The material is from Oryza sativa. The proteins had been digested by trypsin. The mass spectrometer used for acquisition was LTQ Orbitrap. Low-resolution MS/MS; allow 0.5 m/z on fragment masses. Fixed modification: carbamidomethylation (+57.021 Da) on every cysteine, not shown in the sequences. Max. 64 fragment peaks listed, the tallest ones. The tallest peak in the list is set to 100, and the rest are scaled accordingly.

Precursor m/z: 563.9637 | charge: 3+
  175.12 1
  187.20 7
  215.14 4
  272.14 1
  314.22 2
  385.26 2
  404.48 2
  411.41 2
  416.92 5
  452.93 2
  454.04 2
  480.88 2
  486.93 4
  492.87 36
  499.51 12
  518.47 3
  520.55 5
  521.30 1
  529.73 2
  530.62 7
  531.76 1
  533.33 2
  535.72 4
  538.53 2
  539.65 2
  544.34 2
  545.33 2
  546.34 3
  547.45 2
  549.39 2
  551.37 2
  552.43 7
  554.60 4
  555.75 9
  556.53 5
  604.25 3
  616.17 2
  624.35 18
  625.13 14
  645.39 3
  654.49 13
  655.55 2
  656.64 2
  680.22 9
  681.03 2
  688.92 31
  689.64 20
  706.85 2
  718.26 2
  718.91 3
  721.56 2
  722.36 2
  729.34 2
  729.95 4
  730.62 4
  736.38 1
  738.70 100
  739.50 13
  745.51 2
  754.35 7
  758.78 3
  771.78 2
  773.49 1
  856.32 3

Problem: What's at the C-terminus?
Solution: Arginine, written R.

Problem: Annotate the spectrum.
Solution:
- 520.55: y8^2+
- 555.75: y9^2+
- 688.92: y11^2+
- 738.70: y12^2+
- 492.87: y12^3+
- 215.14: b2
- 518.47: b9^2+
- 689.64: b12^2+
- 187.20: a2
- 680.22: y11-H2O^2+ or y11-NH3^2+

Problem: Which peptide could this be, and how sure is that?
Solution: TLVEHARVETQNHR
Certainty: 99%
Runners-up: none

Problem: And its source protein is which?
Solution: Proteasome subunit alpha type-5 (PAE1, Q9LSU1), residues 87 to 100.